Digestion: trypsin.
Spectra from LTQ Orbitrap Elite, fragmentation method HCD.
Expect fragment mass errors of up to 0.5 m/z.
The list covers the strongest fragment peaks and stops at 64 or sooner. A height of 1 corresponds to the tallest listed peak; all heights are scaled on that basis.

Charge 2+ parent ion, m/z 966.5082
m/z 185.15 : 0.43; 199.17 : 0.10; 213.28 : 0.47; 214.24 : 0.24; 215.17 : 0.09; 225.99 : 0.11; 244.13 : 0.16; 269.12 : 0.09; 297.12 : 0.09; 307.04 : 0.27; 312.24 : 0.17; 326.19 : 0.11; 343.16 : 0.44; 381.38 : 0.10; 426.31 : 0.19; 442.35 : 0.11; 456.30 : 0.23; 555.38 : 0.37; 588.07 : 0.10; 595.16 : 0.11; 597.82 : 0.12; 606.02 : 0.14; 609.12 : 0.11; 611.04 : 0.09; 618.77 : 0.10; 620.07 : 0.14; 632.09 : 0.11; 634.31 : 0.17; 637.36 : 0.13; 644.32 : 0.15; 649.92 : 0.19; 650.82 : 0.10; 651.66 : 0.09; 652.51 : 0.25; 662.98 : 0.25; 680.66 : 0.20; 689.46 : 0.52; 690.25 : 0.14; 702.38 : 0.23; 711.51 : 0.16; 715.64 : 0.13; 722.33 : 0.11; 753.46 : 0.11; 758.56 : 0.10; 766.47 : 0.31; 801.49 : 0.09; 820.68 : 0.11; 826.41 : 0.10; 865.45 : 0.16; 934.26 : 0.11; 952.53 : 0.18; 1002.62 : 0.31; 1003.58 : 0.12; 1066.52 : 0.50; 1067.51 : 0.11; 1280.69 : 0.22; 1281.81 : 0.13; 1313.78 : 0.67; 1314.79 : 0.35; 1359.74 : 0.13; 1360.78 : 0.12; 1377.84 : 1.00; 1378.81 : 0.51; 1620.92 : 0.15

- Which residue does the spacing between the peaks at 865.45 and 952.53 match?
  Peak-to-peak difference 87.08; matches serine (S), residue mass 87.03.

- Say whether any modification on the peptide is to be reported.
  Yes: oxidation on M16.

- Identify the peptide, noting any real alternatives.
  VIVNEPTINSVNSSAM[Oxidation]IK 99%

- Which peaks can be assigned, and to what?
  766.47 y7
865.45 y8
952.53 y9
1066.52 y10
1377.84 y13
689.46 y13^2+
1620.92 y15
213.28 b2
312.24 b3
426.31 b4
555.38 b5
753.46 b7
1359.74 y13-H2O
185.15 a2
634.31 b6-H2O or y6-H2O
652.51 b6 or y6
1280.69 y12 or b12
1067.51 y10 isotope
1378.81 y13 isotope

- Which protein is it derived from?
  Citramalate synthase (Ccel_3433, B8I1T6, Ruminiclostridium cellulolyticum), residues 404 to 421.

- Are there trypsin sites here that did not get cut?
  No.

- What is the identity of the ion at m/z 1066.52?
  m/z 1066.52 is identified as y10, representing the last 10 residues (NSVNSSAMIK), charge 1+.